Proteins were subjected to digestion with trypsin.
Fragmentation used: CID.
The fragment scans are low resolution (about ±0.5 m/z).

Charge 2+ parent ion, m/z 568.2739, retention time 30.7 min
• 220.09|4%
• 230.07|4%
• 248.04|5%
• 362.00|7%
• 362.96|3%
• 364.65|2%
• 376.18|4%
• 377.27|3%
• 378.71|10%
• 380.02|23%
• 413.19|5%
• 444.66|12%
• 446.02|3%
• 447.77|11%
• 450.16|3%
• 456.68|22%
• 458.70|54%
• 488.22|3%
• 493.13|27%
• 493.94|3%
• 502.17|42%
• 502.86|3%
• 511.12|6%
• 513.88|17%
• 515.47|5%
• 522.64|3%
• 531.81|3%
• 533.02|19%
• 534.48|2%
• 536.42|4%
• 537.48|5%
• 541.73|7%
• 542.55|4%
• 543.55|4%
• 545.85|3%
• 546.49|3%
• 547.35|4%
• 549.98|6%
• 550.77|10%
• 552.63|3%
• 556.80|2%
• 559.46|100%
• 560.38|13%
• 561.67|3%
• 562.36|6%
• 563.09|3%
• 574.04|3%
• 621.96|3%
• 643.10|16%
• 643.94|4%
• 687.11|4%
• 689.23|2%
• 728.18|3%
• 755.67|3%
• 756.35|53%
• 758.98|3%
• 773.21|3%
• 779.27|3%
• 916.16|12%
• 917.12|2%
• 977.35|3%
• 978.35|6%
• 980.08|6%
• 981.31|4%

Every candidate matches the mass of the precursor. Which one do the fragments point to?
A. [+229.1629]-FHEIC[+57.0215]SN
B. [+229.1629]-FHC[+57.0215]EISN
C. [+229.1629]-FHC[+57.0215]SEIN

A, which is [+229.1629]-FHEIC[+57.0215]SN.

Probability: 98%
Fragment matches: 220.09 [y2]; 362.00 [y3-H2O]; 378.71 [b4 2+]; 380.02 [y3]; 458.70 [b5 2+]; 493.13 [y4]; 493.94 [y4 isotope]; 502.17 [b6 2+]; 513.88 [b2]; 559.46 [p-H2O 2+]; 621.96 [y5]; 643.10 [b3]; 643.94 [b3 isotope]; 756.35 [b4]; 916.16 [b5]; 917.12 [b5 isotope]